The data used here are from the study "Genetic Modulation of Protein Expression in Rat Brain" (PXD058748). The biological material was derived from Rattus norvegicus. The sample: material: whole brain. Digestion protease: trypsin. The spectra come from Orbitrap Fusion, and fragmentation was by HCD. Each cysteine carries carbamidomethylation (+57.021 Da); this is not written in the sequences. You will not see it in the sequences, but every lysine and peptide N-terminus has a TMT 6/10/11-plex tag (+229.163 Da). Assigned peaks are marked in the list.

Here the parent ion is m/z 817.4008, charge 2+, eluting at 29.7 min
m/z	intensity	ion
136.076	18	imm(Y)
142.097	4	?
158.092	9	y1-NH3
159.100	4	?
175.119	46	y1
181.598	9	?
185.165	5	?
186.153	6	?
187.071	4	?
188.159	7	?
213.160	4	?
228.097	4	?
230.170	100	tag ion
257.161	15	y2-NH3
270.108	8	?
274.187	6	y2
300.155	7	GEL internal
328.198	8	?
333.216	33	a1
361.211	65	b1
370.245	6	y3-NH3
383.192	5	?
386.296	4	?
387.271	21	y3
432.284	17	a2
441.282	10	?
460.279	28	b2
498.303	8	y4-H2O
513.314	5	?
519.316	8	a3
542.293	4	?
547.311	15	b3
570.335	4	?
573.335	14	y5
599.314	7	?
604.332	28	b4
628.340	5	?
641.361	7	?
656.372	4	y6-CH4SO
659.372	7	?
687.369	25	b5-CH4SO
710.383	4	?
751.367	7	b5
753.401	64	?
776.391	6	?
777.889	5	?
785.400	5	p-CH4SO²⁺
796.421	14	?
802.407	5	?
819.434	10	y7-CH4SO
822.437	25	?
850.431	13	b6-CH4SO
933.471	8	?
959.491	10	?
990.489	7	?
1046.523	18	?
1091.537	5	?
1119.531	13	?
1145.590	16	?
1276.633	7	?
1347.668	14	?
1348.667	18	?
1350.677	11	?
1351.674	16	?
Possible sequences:
  MVSGM[+15.9949]YM[+15.9949]GELVR (prob. 99%)
Modifications: oxidation on M5 and oxidation on M7
Calculated monoisotopic mass: 1632.7877 Da
Error: -0.4 ppm
Matched intensity: 57%
Bond coverage: 9 of 11
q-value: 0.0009
Species: Rattus norvegicus
Observed mass: 1632.787 Da
Order taken from the database: Y6-M7, G8-E9